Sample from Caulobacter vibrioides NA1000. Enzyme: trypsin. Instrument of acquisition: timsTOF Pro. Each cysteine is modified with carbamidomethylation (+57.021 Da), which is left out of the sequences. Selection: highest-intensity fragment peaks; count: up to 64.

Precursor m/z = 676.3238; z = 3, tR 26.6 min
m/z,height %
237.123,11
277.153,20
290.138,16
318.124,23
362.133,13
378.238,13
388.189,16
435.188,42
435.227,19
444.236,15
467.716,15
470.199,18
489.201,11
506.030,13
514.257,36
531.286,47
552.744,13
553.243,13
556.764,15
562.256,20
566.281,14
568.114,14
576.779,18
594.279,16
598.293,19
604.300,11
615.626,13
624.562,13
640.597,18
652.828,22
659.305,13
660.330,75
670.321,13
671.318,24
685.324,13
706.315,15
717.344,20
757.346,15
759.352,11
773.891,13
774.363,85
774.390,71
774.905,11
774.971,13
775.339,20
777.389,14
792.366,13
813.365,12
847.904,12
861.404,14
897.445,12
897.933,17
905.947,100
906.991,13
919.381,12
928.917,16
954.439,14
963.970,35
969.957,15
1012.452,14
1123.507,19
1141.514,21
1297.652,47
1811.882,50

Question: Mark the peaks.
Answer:
531.286 → y4
660.330 → y5
774.363 → y6
444.236 → y7++
652.828 → y11++
717.344 → y12++
773.891 → y13++
905.947 → y15++
604.300 → y15+++
318.124 → b3
594.279 → b5
514.257 → y4-NH3
757.346 → y6-NH3
435.227 → y7-H2O++
897.445 → y15-NH3++
954.439 → y16-H2O++
290.138 → a3
566.281 → a5
670.321 → parent-H2O+++

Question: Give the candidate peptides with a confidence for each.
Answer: TDTYIEKDSSINEQIDR (very high)